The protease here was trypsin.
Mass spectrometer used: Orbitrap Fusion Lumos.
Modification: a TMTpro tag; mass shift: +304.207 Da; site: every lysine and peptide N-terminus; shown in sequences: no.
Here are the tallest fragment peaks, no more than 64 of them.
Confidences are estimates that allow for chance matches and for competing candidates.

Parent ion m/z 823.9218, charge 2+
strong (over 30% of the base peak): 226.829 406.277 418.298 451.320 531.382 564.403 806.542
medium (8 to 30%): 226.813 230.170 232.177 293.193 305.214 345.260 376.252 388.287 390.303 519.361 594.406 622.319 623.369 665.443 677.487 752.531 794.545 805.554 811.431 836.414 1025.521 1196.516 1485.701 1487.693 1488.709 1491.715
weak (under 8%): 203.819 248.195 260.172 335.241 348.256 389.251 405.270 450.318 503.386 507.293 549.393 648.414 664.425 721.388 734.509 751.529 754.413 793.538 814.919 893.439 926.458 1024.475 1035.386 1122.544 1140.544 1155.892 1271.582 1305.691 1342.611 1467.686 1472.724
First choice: AMDVDGMGDK
P(correct): 99%
Molecular formula: C56[13C]14H117N13[15N]4O23S2
Calculated monoisotopic mass: 1645.8301 Da
Error: -0.6 ppm
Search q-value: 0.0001
Order taken from the database: G8-D9
Peak identities:
mz,ion
451.320,y1
623.369,y3
754.413,y4
811.431,y5
926.458,y6
1025.521,y7
1140.544,y8
1271.582,y9
376.252,b1
507.293,b2
622.319,b3
721.388,b4
836.414,b5
893.439,b6
1024.475,b7
1196.516,b9
1122.544,y8-H2O
348.256,a1
814.919,precursor-H2O²⁺
305.214,cleaved tag